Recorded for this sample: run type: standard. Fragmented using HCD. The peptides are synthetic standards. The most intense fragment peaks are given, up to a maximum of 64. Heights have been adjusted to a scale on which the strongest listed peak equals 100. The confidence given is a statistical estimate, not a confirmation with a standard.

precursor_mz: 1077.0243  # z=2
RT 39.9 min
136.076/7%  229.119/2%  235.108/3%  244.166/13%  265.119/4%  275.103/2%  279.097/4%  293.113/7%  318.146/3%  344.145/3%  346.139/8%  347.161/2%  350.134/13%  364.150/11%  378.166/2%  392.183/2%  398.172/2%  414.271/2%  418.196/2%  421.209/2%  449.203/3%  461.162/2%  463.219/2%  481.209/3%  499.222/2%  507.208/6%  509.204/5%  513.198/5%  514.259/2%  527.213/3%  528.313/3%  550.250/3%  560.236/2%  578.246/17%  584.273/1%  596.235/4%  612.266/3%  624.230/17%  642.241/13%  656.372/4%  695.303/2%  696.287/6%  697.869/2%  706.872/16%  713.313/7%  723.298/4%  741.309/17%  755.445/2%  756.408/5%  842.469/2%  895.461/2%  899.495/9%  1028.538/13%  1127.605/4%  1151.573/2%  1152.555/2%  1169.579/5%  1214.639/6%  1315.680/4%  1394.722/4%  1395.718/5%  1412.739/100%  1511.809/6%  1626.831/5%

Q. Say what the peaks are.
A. 136.076 [imm. Y] | 229.119 [VE internal] | 235.108 [YA internal] | 244.166 [y2+] | 265.119 [a2+] | 275.103 [b2-H2O+] | 279.097 [YD internal] | 293.113 [b2+] | 346.139 [b3-H2O+] | 350.134 [AYD internal] | 364.150 [b3+] | 378.166 [YDV internal] | 398.172 [YAY internal] | 414.271 [y4+] | 449.203 [AYDV internal] | 499.222 [a4+] | 509.204 [b4-H2O+] | 513.198 [YAYD internal] | 527.213 [b4+] | 528.313 [y5+] | 624.230 [b5-H2O+] | 642.241 [b5+] | 656.372 [y6+] | 697.869 [y14-H2O++] | 706.872 [y14++] | 713.313 [a6+] | 723.298 [b6-H2O+] | 741.309 [b6+] | 755.445 [y7+] | 756.408 [y15++] | 842.469 [y8+] | 899.495 [y9+] | 1028.538 [y10+] | 1127.605 [y11+] | 1214.639 [y12+] | 1315.680 [y13+] | 1394.722 [y14-H2O+] | 1395.718 [y14-NH3+] | 1412.739 [y14+] | 1511.809 [y15+] | 1626.831 [y16+]

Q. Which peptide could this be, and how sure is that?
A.
1. EYAYDVPTSVEGSVQNGLPK: 99%

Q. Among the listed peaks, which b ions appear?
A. b2, b3, b4, b5 and b6.